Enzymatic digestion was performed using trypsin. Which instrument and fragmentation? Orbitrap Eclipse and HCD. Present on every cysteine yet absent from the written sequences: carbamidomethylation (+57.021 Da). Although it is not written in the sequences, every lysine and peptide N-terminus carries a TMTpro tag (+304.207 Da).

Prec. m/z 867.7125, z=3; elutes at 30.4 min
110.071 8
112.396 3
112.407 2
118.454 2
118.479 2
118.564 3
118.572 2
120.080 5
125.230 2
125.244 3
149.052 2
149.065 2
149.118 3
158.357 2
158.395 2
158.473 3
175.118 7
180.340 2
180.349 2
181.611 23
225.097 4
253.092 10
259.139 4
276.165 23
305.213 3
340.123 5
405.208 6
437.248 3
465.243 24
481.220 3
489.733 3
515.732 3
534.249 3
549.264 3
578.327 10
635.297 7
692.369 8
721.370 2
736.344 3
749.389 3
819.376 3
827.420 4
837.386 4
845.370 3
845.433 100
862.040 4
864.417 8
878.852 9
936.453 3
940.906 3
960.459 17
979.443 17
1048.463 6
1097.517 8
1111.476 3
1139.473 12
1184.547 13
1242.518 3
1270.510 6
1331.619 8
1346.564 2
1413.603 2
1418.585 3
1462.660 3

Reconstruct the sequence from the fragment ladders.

The neutral mass of the precursor (m/z 867.7125, 3+) is 2600.116 Da.

The y series is read from the C-terminus and starts from water plus a proton (19.018):
y1 175.118: +156.100 = R
y2 276.165: +101.047 = T
y3 405.208: +129.043 = E
y4 534.249: +129.041 = E
y5 635.297: +101.048 = T
y7 845.433: +210.136 = a gap that could be L/I + P
y8 960.459: +115.026 = D
y9 1097.517: +137.058 = H
y10 1184.547: +87.030 = S
y11 1331.619: +147.072 = F
y12 1462.660: +131.041 = M
Gap between the last y ion and the whole peptide (MH+): 1138.46 = a gap (residues unknown)

The b ions, taken from the N-terminus, build up from a proton (1.007):
b1 465.243: +464.236 = C(+57.02) with the terminal +304.21
b2 578.327: +113.084 = L/I
b3 692.369: +114.042 = N
b4 749.389: +57.020 = G
b5 864.417: +115.028 = D
b6 979.443: +115.026 = D
b7 1139.473: +160.030 = C(+57.02)
b8 1270.510: +131.037 = M

Combined: CLNGDDCMFSHD(210.136 Da)TEETR. These steps give only the mass of each gap. L = Leu or Ile.

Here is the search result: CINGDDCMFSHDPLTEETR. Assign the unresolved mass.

210.136 = PL (calculated 210.137)
The peptide's calculated mass is 2600.127 Da.

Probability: 99%
Annotated peaks:
110.071  immonium H
120.080  immonium F
175.118  y1
225.097  internal SH
253.092  internal HD
259.139  y2-NH3
276.165  y2
305.213  tag ion
340.123  internal SHD
405.208  y3
437.248  a1
465.243  b1
534.249  y4
549.264  y9++
578.327  b2
635.297  y5
692.369  b3
749.389  b4
827.420  y7-H2O
845.433  y7
862.040  precursor-NH3+++
864.417  b5
878.852  b12++
960.459  y8
979.443  b6
1097.517  y9
1111.476  a7
1139.473  b7
1184.547  y10
1242.518  a8
1270.510  b8
1331.619  y11
1462.660  y12